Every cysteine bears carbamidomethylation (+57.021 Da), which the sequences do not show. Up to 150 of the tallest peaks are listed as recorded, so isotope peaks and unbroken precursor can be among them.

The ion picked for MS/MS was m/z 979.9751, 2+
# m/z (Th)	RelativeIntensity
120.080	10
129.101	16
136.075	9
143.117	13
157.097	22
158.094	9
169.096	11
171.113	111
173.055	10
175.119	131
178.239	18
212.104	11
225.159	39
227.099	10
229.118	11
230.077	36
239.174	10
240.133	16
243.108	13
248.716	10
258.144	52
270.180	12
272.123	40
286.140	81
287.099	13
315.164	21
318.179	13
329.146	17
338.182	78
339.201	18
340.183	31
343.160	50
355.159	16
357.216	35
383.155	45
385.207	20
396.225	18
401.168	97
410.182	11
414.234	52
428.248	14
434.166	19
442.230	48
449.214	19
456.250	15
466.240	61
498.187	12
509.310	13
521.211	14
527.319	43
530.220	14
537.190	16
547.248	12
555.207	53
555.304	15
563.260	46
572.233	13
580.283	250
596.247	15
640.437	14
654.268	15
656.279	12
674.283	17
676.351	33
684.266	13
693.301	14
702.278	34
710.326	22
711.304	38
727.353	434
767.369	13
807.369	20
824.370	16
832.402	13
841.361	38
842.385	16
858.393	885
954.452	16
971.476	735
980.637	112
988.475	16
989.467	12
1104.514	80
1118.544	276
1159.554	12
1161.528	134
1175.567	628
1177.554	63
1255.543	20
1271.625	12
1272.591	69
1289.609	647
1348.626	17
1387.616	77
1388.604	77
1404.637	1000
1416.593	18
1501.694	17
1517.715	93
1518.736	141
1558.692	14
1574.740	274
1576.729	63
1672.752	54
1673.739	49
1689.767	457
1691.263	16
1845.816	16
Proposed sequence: IGVN(+0.98)GIDNGFIMFNQYR
How sure: 99%
Modifications: deamidation on N4
Calculated monoisotopic mass: 1957.9356 Da
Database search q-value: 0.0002
Observed mass: 1957.936 Da
Interpreted peaks: 1404.637 is y11, 858.393 is y6, 971.476 is y7, 1289.609 is y10, 1175.567 is y9, 1689.767 is y14, 727.353 is y5, 1118.544 is y8, 1574.740 is y13, 580.283 is y4, 175.119 is y1, 171.113 is b2, 401.168 is int. N(+0.98)GID, 1517.715 is y12, 286.140 is int. N(+0.98)GI, 338.182 is y2, 1387.616 is y11-NH3, 1272.591 is y10-NH3, 466.240 is y3, 1672.752 is y14-NH3, 414.234 is a5, 343.160 is int. IDN, 442.230 is b5, 563.260 is y4-NH3, 272.123 is int. GVN(+0.98), 841.361 is y6-NH3, 230.077 is int. DN, 357.216 is a4, 710.326 is y5-NH3, 157.097 is int. GV, 385.207 is b4, 434.166 is int. DNGF, 449.214 is y3-NH3, 329.146 is int. GVN(+0.98)G, 954.452 is y7-NH3, 129.101 is int. GV-CO, 824.370 is b9-NH3, 988.475 is b10, 287.099 is int. DNG, 143.117 is a2, 243.108 is int. NQ, 318.179 is int. GFI, 270.180 is b3, 229.118 is int. ID, 120.080 is imm F, 173.055 is int. N(+0.98)G, 136.075 is imm Y, 158.094 is y1-NH3

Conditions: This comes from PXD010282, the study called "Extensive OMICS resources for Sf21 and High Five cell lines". The study's record names Spodoptera frugiperda and Trichoplusia ni. Sample conditions: strain: High Five; material: cells; extract: tryptic peptides, high pH reversed-phase prefractionated; method: MaxQuant Andromeda peak list, HCD FTMS. The digesting enzyme was trypsin. Charge deconvolution was applied to those fragments whose charge was readable.